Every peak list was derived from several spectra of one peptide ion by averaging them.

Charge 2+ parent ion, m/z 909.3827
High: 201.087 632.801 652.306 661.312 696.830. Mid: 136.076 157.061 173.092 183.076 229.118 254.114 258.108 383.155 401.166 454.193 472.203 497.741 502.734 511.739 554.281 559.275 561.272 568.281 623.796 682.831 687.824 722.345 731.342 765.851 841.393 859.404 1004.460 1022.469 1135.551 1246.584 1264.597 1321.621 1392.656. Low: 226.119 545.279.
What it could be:
#1 EAAEAIHHYLEGAC(+57.02)SC(+57.02), probability 99%
Mods: carbamidomethylation on C14 and carbamidomethylation on C16
Chemical formula: C75H112N22O27S2
Matched intensity: 84%
Marked peaks: 136.076 imm. Y | 173.092 a2 | 183.076 b2-H2O | 201.087 b2 | 254.114 b3-H2O | 258.108 internal-EGA | 383.155 b4-H2O | 401.166 b4 | 454.193 b5-H2O | 472.203 b5 | 502.734 b9-H2O(2+) | 511.739 b9(2+) | 559.275 b10-H2O(2+) | 568.281 b10(2+) | 623.796 b11-H2O(2+) | 632.801 b11(2+) | 652.306 b12-H2O(2+) | 661.312 b12(2+) | 687.824 b13-H2O(2+) | 696.830 b13(2+) | 722.345 b7 | 841.393 b8-H2O | 859.404 b8 | 1004.460 b9-H2O | 1022.469 b9 | 1135.551 b10 | 1246.584 b11-H2O | 1264.597 b11 | 1321.621 b12 | 1392.656 b13

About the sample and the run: Sample source (organism): Escherichia coli. Ions fragmented via HCD.